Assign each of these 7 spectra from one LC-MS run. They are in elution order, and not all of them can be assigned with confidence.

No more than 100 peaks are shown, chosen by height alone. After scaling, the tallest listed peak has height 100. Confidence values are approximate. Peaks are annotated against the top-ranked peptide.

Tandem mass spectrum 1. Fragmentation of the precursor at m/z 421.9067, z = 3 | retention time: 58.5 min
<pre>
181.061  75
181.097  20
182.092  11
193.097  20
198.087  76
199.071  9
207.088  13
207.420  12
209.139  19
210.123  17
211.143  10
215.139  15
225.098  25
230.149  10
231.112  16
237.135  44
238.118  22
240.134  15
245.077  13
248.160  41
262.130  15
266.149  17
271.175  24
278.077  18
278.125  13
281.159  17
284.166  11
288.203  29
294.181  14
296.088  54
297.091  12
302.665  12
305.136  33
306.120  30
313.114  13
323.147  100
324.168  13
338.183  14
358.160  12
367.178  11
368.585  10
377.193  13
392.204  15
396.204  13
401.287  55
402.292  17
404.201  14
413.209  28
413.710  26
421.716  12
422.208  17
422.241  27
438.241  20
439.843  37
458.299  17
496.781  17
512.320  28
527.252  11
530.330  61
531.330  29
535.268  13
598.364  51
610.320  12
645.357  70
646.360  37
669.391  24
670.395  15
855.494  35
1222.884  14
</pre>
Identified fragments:
mz,ion
230.15,y2-H2O
248.16,y2
271.18,y5(2+)
458.30,y4
496.78,y10(2+)
598.36,y6
669.39,y7
670.40,y7 iso1
855.49,y9
Match: ATVHSVAGT(-h2o)PITK
Posterior probability: 40%
Competing matches: nothing close

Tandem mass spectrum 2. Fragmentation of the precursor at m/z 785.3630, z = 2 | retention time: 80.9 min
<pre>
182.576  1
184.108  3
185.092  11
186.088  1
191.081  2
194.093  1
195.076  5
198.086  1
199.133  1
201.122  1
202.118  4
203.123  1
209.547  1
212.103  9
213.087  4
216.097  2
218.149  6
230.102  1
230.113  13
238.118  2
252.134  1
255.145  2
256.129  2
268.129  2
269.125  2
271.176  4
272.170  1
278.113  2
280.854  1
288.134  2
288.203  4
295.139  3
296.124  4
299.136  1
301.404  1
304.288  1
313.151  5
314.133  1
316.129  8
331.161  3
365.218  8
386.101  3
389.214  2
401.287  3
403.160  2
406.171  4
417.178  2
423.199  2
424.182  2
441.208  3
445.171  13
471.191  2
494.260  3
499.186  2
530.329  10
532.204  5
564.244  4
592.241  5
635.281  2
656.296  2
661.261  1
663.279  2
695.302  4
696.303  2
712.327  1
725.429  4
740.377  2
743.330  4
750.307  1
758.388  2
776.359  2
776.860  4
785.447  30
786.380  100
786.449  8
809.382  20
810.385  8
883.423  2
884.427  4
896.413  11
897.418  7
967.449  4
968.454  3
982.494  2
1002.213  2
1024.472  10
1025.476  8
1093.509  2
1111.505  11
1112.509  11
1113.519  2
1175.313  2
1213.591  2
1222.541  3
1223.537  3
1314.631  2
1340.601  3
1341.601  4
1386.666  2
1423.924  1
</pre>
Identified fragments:
mz,ion
185.09,SP internal
198.09,QS-H2O internal
201.12,y2-NH3
202.12,a2
203.12,a2 iso1
212.10,b2-H2O
213.09,b2-NH3
216.10,QS internal
218.15,y2
230.11,b2
238.12,ASP-H2O internal
256.13,ASP internal
288.13,PW(diox)-CO internal
313.15,b3-H2O
314.13,b3-NH3
316.13,PW(diox) internal
331.16,b3
365.22,y3
403.16,SPW(diox) internal
441.21,b4-H2O
445.17,PW(diox)E internal
494.26,y4
532.20,SPW(diox)E internal
592.24,PW(diox)EF internal
656.30,b7-H2O
663.28,PW(diox)EFA internal
695.30,y5-NH3
696.30,y5-NH3 iso1
712.33,y5
743.33,b8-H2O
776.36,precursor-H2O(2+)
776.86,precursor-H2O(2+) iso1
809.38,y6
810.39,y6 iso1
896.41,y7
897.42,y7 iso1
967.45,y8
968.45,y8 iso1
1024.47,y9
1025.48,y9 iso1
1111.51,y10
1112.51,y10 iso1
1113.52,y10 iso2
1222.54,y11-NH3
1223.54,y11-NH3 iso1
1340.60,y12
1341.60,y12 iso1
Match: QTTQSGASPW(diox)EFAK
Posterior probability: 90%
Competing matches: nothing close
Elemental formula: C68H100N18O25
Intensity explained: 49%
Bond coverage: 11 of 13
Protein: CRISPR-associated protein, CT1975 family (CT1975, Q8KB23)

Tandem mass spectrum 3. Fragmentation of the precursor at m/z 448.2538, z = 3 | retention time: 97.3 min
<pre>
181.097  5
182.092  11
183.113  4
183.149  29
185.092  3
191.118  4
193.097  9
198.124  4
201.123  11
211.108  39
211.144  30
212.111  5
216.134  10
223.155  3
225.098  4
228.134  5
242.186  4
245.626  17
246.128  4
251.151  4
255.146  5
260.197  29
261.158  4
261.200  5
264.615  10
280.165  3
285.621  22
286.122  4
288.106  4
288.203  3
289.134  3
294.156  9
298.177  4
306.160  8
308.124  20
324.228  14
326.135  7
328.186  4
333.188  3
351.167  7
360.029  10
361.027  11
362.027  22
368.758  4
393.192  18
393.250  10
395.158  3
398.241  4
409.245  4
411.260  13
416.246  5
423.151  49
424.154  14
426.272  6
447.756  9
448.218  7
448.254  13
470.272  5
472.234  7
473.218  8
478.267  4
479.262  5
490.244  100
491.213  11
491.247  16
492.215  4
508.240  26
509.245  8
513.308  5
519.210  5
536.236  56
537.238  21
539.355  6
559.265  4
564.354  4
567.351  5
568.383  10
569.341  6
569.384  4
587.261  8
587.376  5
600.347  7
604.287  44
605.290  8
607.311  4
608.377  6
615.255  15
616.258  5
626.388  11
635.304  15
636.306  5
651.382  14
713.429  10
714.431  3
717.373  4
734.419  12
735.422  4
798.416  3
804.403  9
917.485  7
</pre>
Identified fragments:
mz,ion
198.12,b2-H2O
216.13,b2
245.63,y4(2+)
246.13,y4(2+) iso1
289.13,y2-NH3
306.16,y2
324.23,PII internal
393.19,y3
409.25,b4-NH3
411.26,PIIS internal
426.27,b4
448.25,precursor(3+)
472.23,y4-H2O
473.22,y4-NH3
490.24,y4
491.25,y4 iso1
539.36,b5
587.26,y5-NH3
604.29,y5
605.29,y5 iso1
608.38,b6-H2O
626.39,b6
717.37,y6
804.40,y7
917.49,y8
Match: SKPIISINPSMR
Posterior probability: 99%
Competing matches: nothing close
Elemental formula: C58H103N17O17S
Intensity explained: 32%
Bond coverage: 8 of 11
Protein: CBS domain protein (CT2044, Q8KAV7)

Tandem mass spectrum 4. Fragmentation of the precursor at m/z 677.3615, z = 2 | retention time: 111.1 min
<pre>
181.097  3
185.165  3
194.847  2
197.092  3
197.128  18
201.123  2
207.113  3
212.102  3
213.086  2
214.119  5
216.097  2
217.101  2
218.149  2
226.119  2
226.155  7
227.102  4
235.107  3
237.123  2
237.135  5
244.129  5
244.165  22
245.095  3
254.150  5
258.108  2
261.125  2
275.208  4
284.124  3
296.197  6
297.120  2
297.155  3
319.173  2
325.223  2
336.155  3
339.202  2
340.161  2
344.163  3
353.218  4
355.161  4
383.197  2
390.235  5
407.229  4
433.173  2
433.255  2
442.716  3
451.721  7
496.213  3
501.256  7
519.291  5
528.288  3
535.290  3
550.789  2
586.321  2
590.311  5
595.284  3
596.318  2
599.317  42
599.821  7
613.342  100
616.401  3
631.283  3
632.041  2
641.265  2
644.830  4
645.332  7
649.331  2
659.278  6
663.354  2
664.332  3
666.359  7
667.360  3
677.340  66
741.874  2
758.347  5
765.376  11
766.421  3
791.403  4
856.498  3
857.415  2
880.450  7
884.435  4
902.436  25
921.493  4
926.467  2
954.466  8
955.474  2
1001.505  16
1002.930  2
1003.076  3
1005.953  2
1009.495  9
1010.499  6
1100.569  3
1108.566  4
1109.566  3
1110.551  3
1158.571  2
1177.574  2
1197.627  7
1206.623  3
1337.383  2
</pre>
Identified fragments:
mz,ion
226.16,a3
244.17,y2
254.15,b3
296.20,VPV internal
325.22,a4
353.22,b4
407.23,y3
433.26,PVVH internal
442.72,y7-H2O(2+)
451.72,y7(2+)
496.21,HTEQ internal
501.26,y8(2+)
535.29,y4
550.79,y9(2+)
590.31,y10-H2O(2+)
599.32,y10(2+)
599.82,y10(2+) iso1
664.33,y5
765.38,y6
902.44,y7
1001.51,y8
1100.57,y9
1110.55,b10
1197.63,y10
Match: GVPVVHTEQYPK
Posterior probability: 99%
Competing matches: nothing close
Elemental formula: C62H96N16O18
Intensity explained: 32%
Bond coverage: 9 of 11
Protein: Hydrolase, isochorismatase family (CT1677, Q8KBV5)

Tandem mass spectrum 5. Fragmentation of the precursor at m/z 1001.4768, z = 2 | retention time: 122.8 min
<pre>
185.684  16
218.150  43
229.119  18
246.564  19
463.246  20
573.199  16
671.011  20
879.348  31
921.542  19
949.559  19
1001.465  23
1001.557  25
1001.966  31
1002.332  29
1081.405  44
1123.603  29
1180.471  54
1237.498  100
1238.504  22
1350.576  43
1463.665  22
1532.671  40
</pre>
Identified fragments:
mz,ion
218.15,y2
229.12,LD internal
879.35,b8
921.54,y9
1081.41,b10
1123.60,y11
1180.47,b11
1237.50,b12
1238.50,b12 iso1
1350.58,b13
1463.67,b14
Match: (pyro)-EALDESDHSDVGILSYAAK
Posterior probability: 25%
Competing matches: nothing close

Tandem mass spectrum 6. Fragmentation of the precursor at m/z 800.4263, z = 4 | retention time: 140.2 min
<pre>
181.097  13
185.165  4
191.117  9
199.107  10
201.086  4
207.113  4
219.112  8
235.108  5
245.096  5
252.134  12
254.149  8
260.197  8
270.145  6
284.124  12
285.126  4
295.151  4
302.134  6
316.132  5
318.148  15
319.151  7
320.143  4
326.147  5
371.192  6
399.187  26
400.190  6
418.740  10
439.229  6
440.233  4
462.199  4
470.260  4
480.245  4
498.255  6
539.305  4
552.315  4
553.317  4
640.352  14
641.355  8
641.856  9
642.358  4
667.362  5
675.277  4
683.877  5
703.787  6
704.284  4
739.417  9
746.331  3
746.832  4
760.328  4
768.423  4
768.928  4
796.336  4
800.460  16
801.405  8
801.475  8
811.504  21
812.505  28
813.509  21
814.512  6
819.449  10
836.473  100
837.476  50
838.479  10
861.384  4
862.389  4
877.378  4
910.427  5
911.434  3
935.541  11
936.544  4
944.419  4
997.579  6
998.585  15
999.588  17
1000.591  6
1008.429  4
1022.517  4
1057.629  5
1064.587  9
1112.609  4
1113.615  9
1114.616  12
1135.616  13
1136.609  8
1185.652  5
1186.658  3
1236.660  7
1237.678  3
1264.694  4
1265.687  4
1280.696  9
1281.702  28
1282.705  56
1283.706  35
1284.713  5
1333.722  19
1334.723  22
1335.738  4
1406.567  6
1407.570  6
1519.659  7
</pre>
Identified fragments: no ion series assigned
Match: unidentified

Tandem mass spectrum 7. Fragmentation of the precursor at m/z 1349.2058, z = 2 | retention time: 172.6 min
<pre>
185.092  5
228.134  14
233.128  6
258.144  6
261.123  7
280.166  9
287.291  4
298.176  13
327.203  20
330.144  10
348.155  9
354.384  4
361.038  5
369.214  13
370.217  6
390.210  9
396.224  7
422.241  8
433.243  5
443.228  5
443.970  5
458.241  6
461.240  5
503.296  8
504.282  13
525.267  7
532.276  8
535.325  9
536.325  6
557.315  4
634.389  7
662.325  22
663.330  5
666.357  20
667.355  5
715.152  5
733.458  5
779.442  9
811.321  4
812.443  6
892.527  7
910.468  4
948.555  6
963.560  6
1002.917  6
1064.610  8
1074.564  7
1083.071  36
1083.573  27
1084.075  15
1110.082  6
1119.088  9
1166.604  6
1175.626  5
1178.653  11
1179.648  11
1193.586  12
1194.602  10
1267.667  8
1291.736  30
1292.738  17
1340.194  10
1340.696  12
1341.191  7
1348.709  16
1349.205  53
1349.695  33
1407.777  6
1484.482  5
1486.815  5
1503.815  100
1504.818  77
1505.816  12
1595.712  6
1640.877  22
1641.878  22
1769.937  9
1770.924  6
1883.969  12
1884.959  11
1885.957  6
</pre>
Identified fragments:
mz,ion
228.13,b2
258.14,y2-NH3
327.20,b3
422.24,y3
458.24,b4
535.33,y4
536.33,y4 iso1
557.32,b5
634.39,y5
733.46,y6
948.56,y8
1340.19,precursor-NH3(2+)
1340.70,precursor-NH3(2+) iso1
1341.19,precursor-NH3(2+) iso2
1348.71,precursor(2+)
1349.21,precursor(2+) iso1
1349.70,precursor(2+) iso2
Match: LNVMVADQASTYDILNSQVVLFQK with an M+1 precursor
Posterior probability: 90%
Competing matches: nothing close
Elemental formula: C120H194N30O38S
Intensity explained: 22%
Bond coverage: 9 of 23
Protein: Large ribosomal subunit protein uL4 (rplD, Q8KAH3)

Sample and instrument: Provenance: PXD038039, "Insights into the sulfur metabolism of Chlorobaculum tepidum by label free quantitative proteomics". Species sampled: Chlorobaculum tepidum TLS. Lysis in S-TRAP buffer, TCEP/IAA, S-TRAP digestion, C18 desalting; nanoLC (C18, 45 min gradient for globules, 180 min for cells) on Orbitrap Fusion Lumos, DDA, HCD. The sample: material: whole cell lysate; time: 40 hours post incubation. The proteins had been digested by trypsin. Fragmentation was done with HCD.